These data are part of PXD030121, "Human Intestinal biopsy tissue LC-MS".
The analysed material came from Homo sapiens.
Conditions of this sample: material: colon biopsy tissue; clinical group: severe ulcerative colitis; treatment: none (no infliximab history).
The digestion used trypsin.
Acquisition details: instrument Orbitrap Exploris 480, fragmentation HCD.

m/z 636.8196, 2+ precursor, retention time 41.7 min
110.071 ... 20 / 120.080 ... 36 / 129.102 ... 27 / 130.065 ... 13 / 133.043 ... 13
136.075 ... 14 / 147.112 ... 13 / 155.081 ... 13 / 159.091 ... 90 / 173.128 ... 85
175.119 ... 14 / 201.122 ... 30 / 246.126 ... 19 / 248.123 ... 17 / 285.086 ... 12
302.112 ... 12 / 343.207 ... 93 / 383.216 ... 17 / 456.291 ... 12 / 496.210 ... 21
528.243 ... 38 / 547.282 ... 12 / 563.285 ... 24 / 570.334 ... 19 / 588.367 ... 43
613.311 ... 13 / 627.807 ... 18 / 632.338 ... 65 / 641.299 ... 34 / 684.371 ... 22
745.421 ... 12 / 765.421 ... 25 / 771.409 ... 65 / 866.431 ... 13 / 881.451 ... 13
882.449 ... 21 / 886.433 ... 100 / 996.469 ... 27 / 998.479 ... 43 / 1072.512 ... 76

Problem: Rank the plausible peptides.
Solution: SLWDSNNIPAR
Reliability: 99%

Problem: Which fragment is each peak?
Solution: 159.09 immonium W | 173.13 a2+ | 175.12 y1+ | 201.12 b2+ | 302.11 int. WD | 343.21 y3+ | 456.29 y4+ | 528.24 y9-NH3++ | 570.33 y5+ | 627.81 p-H2O++ | 684.37 y6+ | 771.41 y7+ | 886.43 y8+ | 1072.51 y9+

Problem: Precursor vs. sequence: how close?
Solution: theoretical_mz=636.8202; error=-0.9 ppm.

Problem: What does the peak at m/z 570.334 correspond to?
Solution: m/z 570.334 is identified as y5+, representing the last 5 residues (NIPAR), charge 1+.

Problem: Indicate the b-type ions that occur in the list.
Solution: b2.

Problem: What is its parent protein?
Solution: Latent-transforming growth factor beta-binding protein 2 (LTBP2, Q14767), residues 522 to 532.